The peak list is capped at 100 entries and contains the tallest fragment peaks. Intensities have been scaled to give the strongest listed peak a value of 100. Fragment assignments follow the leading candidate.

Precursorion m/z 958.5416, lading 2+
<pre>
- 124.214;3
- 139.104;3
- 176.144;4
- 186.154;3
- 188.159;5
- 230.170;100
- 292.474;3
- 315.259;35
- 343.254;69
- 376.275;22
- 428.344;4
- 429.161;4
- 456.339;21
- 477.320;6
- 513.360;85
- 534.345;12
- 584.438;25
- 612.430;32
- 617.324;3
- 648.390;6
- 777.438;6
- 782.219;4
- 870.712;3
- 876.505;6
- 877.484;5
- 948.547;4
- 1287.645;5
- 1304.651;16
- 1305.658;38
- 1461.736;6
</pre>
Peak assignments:
  376.275 y1
  477.320 y2
  534.345 y3
  648.390 y4
  777.438 y5
  876.505 y6
  1304.651 y10
  343.254 b1
  456.339 b2
  513.360 b3
  612.430 b4
  315.259 a1
  428.344 a2
  584.438 a4
  429.161 internal PESD
  230.170 whole tag
Ranking:
1. (tmt)-LIGVPESDVENGTK(tmt) (confidence 99%)
Mods: a TMT 6/10/11-plex tag on the N-terminus and a TMT 6/10/11-plex tag on K14
Elemental formula: C78[13C]8H144N18[15N]2O28
Calculated mass: 1915.0668 Da
Precursor mass error: +1.0 ppm
Intensity explained: 84%
Species: Homo sapiens
Precursor neutral mass: 1915.069 Da

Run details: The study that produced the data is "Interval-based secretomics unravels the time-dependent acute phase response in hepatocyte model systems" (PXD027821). The sample comes from Homo sapiens. The study measures time-resolved protein secretion of the hepatocyte cell lines HepG2 and HepaRG after acute-phase stimulation with IL1b or IL6, using short serum-free collection windows over several days. It also tests ADAM and matrix metalloprotease inhibitors, such as TAPI-0, for their effect on cell surface shedding. Samples were multiplexed with TMT labels. Sample details: material: secretome (cell culture supernatant). The protease here was trypsin. Mass spectrometer used: Q Exactive.